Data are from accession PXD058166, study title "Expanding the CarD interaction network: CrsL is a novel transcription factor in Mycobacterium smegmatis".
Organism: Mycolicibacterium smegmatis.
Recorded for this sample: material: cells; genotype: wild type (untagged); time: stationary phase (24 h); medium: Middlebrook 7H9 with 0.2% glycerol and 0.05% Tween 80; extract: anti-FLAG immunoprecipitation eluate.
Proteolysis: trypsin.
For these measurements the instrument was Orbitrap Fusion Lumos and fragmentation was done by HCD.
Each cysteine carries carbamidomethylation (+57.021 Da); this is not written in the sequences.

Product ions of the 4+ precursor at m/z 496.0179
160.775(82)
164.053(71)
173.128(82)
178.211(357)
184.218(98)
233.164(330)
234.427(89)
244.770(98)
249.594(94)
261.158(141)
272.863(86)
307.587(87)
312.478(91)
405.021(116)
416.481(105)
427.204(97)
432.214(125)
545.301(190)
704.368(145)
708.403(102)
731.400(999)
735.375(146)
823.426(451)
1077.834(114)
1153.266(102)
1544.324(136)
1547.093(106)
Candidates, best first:
  LAQHGLDPNLVDEIRYK | 60%
Fragment ions:
708.403  y_5
823.426  y_6
735.375  b_7